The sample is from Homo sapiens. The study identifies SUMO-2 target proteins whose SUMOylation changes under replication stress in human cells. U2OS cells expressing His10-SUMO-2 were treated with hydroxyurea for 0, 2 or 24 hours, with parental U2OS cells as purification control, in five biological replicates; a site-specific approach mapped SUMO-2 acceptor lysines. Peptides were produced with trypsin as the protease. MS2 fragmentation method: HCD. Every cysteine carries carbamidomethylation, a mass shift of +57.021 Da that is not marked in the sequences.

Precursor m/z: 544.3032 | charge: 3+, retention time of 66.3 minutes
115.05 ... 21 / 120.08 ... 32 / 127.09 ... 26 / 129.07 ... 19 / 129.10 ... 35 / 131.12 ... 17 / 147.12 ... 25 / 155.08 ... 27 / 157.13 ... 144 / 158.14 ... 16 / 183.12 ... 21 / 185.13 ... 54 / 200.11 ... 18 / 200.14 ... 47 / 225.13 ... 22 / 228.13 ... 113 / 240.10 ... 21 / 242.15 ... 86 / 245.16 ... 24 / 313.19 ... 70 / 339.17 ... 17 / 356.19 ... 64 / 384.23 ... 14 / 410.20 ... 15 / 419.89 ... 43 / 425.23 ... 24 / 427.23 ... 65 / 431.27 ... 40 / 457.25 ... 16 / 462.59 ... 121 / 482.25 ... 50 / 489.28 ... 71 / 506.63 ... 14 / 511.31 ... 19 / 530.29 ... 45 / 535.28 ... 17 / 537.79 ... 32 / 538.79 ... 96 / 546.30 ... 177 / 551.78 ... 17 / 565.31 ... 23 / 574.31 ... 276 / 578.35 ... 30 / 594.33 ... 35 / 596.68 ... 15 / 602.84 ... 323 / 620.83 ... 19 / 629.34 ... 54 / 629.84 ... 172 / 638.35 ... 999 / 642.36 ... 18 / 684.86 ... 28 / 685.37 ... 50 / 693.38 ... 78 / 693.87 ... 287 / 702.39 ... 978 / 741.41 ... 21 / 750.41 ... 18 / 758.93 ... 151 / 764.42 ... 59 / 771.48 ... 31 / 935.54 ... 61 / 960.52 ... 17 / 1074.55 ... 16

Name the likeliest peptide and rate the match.
* [+43.0058]-AIQALNGRWFAGRK (prob. 0.99)

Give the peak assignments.
638.35 -> y11++; 702.39 -> y12++; 602.84 -> y10++; 693.87 -> y12-NH3++; 546.30 -> y9++; 758.93 -> y13++; 157.13 -> internal AL-CO; 228.13 -> b2; 242.15 -> internal IQ; 489.28 -> y8++; 313.19 -> internal IQA; 427.23 -> b4; 356.19 -> b3; 764.42 -> y6; 185.13 -> internal AL; 200.14 -> a2; 431.27 -> y4; 594.33 -> y10-NH3++; 537.79 -> y9-NH3++; 120.08 -> immonium F; 578.35 -> y5; 147.12 -> y1; 200.11 -> internal QA; 750.41 -> y13-NH3++; 339.17 -> b3-NH3; 960.52 -> y8-NH3; 158.14 -> internal AL-CO isotope; 410.20 -> b4-NH3

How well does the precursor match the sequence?
Compared with the calculated m/z (544.3023), the error amounts to +1.6 ppm.

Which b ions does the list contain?
b2, b3 and b4.